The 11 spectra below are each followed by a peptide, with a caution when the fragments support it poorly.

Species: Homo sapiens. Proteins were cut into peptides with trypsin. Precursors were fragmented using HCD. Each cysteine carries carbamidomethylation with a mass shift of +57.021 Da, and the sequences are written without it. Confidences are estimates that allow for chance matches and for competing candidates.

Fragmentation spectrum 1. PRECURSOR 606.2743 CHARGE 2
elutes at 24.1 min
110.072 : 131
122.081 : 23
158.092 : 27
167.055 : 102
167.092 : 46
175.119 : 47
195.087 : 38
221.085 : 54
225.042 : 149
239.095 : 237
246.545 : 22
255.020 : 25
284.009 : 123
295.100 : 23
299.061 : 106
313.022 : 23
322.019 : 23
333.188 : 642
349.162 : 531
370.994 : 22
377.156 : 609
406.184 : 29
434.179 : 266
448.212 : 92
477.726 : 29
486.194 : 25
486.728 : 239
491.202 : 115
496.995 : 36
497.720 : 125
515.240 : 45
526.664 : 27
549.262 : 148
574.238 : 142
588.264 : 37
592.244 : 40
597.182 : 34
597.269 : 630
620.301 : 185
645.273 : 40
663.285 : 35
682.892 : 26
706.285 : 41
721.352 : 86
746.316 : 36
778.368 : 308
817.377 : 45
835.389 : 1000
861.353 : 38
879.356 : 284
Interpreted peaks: y1 = 175.119, y3 = 333.188, y4 = 448.212, y5 = 549.262, y6 = 620.301, y7 = 721.352, y8 = 778.368, y9 = 835.389, y10(2+) = 486.728, y11(2+) = 515.240, b4 = 377.156, b5 = 434.179, b6 = 491.202, b7 = 592.244, b8 = 663.285, b10 = 879.356, y1-NH3 = 158.092, y9-H2O = 817.377, y10-H2O(2+) = 477.726, b7-H2O = 574.238, b8-H2O = 645.273, b9-H2O = 746.316, b10-H2O = 861.353, a4 = 349.162, a5 = 406.184, precursor-H2O(2+) = 597.269, GH-CO internal = 167.092, GH internal = 195.087, immonium H = 110.072
Potential peptides: {"[Gln->pyro-Glu]-QAGHGGTATDTGR": "99%"}
Mass error: +1.1 ppm | Protein's organism: Homo sapiens

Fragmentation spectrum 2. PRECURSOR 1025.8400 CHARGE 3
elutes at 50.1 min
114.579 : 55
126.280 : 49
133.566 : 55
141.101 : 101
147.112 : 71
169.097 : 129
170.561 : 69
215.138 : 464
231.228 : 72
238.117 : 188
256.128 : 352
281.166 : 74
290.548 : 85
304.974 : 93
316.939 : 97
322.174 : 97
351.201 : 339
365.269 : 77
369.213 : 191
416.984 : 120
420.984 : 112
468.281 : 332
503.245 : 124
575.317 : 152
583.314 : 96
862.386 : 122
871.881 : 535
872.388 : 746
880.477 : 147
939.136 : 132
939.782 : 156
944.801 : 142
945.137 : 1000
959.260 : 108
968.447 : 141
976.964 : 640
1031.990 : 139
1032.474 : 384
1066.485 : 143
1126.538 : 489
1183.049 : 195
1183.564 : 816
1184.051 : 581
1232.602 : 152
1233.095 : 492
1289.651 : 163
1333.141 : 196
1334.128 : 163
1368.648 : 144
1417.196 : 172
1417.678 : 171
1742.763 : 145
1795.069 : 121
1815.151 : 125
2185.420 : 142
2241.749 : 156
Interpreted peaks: y1 = 147.112, y5 = 503.245, y9 = 862.386, y11 = 1066.485, y17 = 1742.763, y17(2+) = 871.881, y19(2+) = 976.964, y22(2+) = 1126.538, y23(2+) = 1183.564, y24(2+) = 1233.095, y25(2+) = 1289.651, y26(2+) = 1333.141, y27(2+) = 1368.648, y28(2+) = 1417.196, y28(3+) = 945.137, y19-NH3(2+) = 968.447, y20-H2O(2+) = 1032.474, b3-H2O = 322.174, a2 = 215.138, PA-CO internal = 141.101, PA internal = 169.097, PAS-H2O internal = 238.117, PAS internal = 256.128, LPAS internal = 369.213, PASLV internal = 468.281, y17(2+)+i = 872.388
Potential peptides: {"ELPASLVNGLQ[Deamidated]PLPAHQENGFSTNGPSGDK": "55%", "ELPASLVN[Deamidated]GLQPLPAHQENGFSTNGPSGDK": "30%"}
Protein's organism: Homo sapiens

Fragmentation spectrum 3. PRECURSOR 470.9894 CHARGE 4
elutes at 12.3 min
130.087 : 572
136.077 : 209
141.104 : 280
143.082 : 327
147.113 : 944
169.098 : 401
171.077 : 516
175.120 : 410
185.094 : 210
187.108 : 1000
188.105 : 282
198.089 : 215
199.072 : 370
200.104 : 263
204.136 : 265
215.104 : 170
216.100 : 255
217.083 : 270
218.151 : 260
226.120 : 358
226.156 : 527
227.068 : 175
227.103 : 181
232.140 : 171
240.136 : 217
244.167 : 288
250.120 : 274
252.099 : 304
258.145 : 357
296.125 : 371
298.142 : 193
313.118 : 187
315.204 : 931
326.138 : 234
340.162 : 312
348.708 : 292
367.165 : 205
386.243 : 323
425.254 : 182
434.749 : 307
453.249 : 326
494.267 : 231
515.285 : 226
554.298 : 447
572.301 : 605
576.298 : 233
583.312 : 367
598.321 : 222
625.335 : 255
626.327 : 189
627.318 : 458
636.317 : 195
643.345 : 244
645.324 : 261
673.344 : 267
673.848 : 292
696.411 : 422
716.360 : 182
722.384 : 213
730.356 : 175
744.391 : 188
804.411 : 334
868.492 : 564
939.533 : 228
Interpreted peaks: y1 = 147.113, y2 = 218.151, y3 = 315.204, y4 = 386.243, y5 = 515.285, y5(2+) = 258.145, y6 = 643.345, y8 = 868.492, y8(2+) = 434.749, y9 = 939.533, y11(2+) = 583.312, b2 = 216.100, y1-NH3 = 130.087, y6-H2O = 625.335, b2-H2O = 198.089, b2-NH3 = 199.072, b3-H2O = 313.118, a2 = 188.105, APA internal = 240.136, PEA internal = 298.142, APKQ internal = 425.254, PKQEA internal = 554.298
Potential peptides: {"NTDVAQSPEAPKQEAPAK": "99%"}
Mass error: +0.5 ppm | Protein's organism: Homo sapiens

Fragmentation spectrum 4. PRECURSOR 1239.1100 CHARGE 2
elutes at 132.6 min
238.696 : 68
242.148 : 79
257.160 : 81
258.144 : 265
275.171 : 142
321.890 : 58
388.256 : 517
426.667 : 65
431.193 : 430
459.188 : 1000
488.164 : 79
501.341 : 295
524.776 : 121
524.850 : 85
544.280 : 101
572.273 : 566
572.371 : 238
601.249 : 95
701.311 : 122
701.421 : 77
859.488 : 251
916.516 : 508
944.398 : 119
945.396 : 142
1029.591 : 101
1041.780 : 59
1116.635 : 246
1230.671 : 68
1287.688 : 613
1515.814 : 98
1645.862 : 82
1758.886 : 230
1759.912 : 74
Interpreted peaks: y2 = 275.171, y3 = 388.256, y4 = 501.341, y5 = 572.371, y6 = 701.421, y8 = 859.488, y9 = 916.516, y10 = 1029.591, y11 = 1116.635, y12 = 1230.671, y13 = 1287.688, y15 = 1515.814, y17 = 1758.886, y2-H2O = 257.160, y2-NH3 = 258.144, b4-H2O = 459.188, b5-H2O = 572.273, b6-H2O = 701.311, b8-H2O = 944.398, b8-NH3 = 945.396, LQ internal = 242.148, ENED internal = 488.164
Potential peptides: {"Q[Deamidated]EAFLENEDLGNSLGSAEALLQK": "60%", "QEAFLENEDLGNSLGSAEALLQK selected as M+1": "40%"}
Protein's organism: Homo sapiens

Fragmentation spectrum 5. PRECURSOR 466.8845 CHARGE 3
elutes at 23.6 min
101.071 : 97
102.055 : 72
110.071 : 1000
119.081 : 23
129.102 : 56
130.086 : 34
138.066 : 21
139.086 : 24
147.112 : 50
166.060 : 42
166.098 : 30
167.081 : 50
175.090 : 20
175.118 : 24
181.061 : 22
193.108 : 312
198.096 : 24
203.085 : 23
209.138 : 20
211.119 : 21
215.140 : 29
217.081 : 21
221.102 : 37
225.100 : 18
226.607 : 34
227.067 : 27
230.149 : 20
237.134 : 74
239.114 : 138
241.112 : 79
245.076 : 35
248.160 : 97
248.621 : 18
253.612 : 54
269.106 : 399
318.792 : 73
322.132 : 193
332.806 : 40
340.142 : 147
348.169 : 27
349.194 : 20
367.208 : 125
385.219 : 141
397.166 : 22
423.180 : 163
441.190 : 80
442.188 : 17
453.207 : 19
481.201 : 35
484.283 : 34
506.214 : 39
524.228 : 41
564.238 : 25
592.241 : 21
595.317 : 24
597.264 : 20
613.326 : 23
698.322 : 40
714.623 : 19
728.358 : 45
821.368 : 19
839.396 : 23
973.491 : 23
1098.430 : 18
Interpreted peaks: y1 = 147.112, y2 = 248.160, y3 = 385.219, y4 = 484.283, y5 = 613.326, y6 = 728.358, b2 = 269.106, b3 = 340.142, b4 = 441.190, b4(2+) = 221.102, y1-H2O = 129.102, y1-NH3 = 130.086, y2-H2O = 230.149, y3-H2O = 367.208, y5-H2O = 595.317, b3-H2O = 322.132, b4-H2O = 423.180, b5-H2O = 524.228, a2 = 241.112, MA-CO internal = 175.090, MA internal = 203.085, VH-CO internal = 209.138, HT-CO internal = 211.119, DE-CO internal = 217.081, DE-H2O internal = 227.067, VH internal = 237.134, HT internal = 239.114, DE internal = 245.076, DEVH internal = 481.201, immonium Q = 101.071, immonium E = 102.055, immonium H = 110.071
Potential peptides: {"HMATTQDEVHTK selected as M+1": "75%", "HMATTQ[Deamidated]DEVHTK": "15%"}
Protein's organism: Homo sapiens

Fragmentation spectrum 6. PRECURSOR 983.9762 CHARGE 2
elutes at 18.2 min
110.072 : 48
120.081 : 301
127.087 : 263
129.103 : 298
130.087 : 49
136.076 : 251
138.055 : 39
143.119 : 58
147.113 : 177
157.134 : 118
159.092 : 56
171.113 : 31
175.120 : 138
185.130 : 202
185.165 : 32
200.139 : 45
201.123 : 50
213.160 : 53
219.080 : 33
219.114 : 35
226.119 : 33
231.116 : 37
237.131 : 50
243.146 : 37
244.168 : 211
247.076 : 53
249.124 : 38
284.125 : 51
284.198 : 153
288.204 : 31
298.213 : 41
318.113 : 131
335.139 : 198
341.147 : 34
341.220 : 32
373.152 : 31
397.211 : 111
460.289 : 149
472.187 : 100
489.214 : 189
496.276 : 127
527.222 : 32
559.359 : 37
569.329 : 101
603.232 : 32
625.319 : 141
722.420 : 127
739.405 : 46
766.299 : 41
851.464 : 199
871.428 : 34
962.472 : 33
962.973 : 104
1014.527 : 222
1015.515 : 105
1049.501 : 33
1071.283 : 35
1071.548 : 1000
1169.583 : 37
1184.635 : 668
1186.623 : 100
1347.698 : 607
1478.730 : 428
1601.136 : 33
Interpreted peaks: y1 = 175.120, y2 = 288.204, y4 = 460.289, y5 = 559.359, y6 = 722.420, y7 = 851.464, y8 = 1014.527, y9 = 1071.548, y10 = 1184.635, y11 = 1347.698, y12 = 1478.730, b2 = 247.076, b3 = 318.113, b4 = 489.214, b4-NH3 = 472.187, b5-NH3 = 603.232, b6-NH3 = 766.299, a2 = 219.080, LG-CO internal = 143.119, AI-CO internal = 157.134, LG internal = 171.113, AI internal = 185.130, VT internal = 201.123, AK[Carbamyl] internal = 243.146, immonium Y = 136.076
Potential peptides: {"MDAK[Carbamyl]MYLGYEYVTAIR": "90%", "[Carbamyl]-MDAKMYLGYEYVTAIR": "5%"}
Mass error: +2.5 ppm | Protein's organism: Homo sapiens

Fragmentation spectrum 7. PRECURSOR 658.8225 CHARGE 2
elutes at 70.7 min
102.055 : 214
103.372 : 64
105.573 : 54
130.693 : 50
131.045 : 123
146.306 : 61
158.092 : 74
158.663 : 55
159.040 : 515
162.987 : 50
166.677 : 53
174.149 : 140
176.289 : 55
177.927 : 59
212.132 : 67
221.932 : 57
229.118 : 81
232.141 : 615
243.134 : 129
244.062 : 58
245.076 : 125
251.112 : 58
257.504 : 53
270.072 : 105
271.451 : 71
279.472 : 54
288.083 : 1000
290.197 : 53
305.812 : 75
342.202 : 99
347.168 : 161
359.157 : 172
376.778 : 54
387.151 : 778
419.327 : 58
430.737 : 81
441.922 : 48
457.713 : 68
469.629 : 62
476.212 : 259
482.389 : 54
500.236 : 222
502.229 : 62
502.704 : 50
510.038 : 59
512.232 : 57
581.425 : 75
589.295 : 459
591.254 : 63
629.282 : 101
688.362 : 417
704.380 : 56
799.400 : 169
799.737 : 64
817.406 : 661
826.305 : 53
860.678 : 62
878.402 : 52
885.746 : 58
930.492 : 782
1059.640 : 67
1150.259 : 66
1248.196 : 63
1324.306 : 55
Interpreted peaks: y2 = 232.141, y3 = 347.168, y4 = 476.212, y5 = 589.295, y6 = 688.362, y7 = 817.406, y8 = 930.492, b1 = 159.040, b2 = 288.083, b3 = 387.151, b4 = 500.236, b5 = 629.282, y1-NH3 = 158.092, y7-H2O = 799.400, b2-H2O = 270.072, a1 = 131.045, a3 = 359.157, EV internal = 229.118, LE internal = 243.134, ED internal = 245.076, EVL internal = 342.202, immonium E = 102.055
Potential peptides: {"[Carbamyl]-DEVLEVLEDGR": "99%"}
Mass error: +3.7 ppm | Protein's organism: Homo sapiens

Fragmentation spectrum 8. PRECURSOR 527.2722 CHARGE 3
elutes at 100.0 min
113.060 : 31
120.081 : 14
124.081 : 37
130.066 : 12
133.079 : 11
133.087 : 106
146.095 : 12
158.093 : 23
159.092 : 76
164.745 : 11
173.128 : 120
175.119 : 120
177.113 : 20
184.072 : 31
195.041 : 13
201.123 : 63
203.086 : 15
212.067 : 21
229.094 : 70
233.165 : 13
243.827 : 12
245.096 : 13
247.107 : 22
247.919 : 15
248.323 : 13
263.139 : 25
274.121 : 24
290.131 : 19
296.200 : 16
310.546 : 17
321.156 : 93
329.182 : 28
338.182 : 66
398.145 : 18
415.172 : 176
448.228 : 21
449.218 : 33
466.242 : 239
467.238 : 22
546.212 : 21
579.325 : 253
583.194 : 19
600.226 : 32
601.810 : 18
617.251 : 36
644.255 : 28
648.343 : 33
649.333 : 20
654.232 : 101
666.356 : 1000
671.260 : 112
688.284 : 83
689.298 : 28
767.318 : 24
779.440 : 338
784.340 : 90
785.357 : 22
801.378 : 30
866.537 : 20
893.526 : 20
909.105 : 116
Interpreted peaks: y1 = 175.119, y2 = 338.182, y3 = 466.242, y4 = 579.325, y5 = 666.356, y6 = 779.440, b2 = 229.094, b3 = 415.172, b4 = 546.212, b5 = 617.251, b6 = 688.284, y1-NH3 = 158.093, y2-NH3 = 321.156, y3-H2O = 448.228, y3-NH3 = 449.218, y5-H2O = 648.343, y5-NH3 = 649.333, b2-NH3 = 212.067, b3-NH3 = 398.145, b5-NH3 = 600.226, b6-NH3 = 671.260, b7-NH3 = 784.340, IS-CO internal = 173.128, IS internal = 201.123, MA internal = 203.086, MAA internal = 274.121, SLQ internal = 329.182, immonium W = 159.092
Potential peptides: {"NNWMAALISLQYR": "99%"}
Mass error: -1.8 ppm | Protein's organism: Homo sapiens

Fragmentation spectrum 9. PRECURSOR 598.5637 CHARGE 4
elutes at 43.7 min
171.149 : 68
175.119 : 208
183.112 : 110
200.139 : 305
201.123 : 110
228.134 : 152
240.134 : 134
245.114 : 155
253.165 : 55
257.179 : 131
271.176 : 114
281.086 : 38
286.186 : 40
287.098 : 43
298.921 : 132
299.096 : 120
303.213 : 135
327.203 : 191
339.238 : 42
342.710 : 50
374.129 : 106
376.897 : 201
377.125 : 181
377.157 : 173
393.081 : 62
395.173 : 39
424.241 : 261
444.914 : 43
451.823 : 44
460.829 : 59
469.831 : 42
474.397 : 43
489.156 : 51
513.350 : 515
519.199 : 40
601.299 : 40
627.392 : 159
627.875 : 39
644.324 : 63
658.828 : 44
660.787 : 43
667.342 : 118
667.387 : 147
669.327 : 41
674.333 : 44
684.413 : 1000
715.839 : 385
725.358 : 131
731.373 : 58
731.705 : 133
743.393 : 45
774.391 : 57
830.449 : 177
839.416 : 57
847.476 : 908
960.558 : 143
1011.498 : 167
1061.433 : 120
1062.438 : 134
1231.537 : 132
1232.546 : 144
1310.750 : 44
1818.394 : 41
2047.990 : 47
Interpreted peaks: y1 = 175.119, y2 = 303.213, y4 = 513.350, y4(2+) = 257.179, y5 = 627.392, y6 = 684.413, y6(2+) = 342.710, y7 = 847.476, y7(2+) = 424.241, y8 = 960.558, y12(2+) = 667.342, y14(2+) = 774.391, y18(3+) = 674.333, b2 = 200.139, b3 = 271.176, b12(2+) = 601.299, b14(2+) = 715.839, y2-NH3 = 286.186, y6-NH3 = 667.387, y7-NH3 = 830.449, y12-NH3(2+) = 658.828, b2-NH3 = 183.112, b3-H2O = 253.165, GND internal = 287.098, PIK internal = 339.238, DSGN internal = 374.129
Potential peptides: {"AKAVSEKEVDSGNDIYGNPIKR selected as M+1": "90%"}
Protein's organism: Homo sapiens

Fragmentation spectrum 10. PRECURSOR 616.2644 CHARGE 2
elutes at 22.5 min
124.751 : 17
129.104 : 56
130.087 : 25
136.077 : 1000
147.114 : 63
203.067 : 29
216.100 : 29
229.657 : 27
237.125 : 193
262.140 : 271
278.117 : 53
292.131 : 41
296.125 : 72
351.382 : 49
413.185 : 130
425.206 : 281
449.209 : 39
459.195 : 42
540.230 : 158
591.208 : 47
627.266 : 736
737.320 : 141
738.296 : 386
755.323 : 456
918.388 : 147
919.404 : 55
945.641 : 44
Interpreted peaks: y1 = 147.114, y2 = 262.140, y3 = 425.206, y4 = 540.230, y5 = 627.266, y6 = 755.323, y7 = 918.388, y1-H2O = 129.104, y1-NH3 = 130.087, y6-H2O = 737.320, y6-NH3 = 738.296, b3-H2O = 296.125, b4-H2O = 459.195, SD internal = 203.067, QS internal = 216.100, YQ internal = 292.131, immonium Y = 136.077
Potential peptides: {"[Gln->pyro-Glu]-QTTYQSDYDK": "99%"}
Mass error: +8.3 ppm | Protein's organism: Homo sapiens

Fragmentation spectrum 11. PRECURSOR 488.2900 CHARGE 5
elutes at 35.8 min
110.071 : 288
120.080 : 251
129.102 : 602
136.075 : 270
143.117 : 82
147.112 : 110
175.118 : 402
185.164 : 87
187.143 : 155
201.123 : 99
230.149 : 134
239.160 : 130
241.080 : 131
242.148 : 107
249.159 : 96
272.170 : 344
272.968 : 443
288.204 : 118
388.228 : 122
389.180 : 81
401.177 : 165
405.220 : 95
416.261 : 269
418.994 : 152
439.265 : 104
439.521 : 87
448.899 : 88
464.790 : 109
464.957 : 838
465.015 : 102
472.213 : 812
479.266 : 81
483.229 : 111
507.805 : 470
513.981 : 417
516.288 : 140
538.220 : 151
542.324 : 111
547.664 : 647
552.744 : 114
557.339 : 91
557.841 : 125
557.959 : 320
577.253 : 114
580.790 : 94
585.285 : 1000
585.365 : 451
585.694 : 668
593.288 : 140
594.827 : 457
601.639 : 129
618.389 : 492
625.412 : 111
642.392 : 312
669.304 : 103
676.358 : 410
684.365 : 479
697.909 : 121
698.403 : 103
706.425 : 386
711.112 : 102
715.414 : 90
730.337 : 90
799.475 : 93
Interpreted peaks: y1 = 175.118, y2 = 272.170, y5 = 625.412, y7 = 799.475, y9(2+) = 507.805, y10(2+) = 557.339, y12(2+) = 642.392, y13(2+) = 706.425, y14(3+) = 513.981, y15(3+) = 547.664, b3 = 401.177, b4 = 472.213, b6 = 684.365, y13-NH3(2+) = 697.909, y10(2+)+i = 557.841
Potential peptides: {"REDALVLTKQGLVSKSSPKKPR": "99%"}
Mass error: -1.6 ppm | Protein's organism: Homo sapiens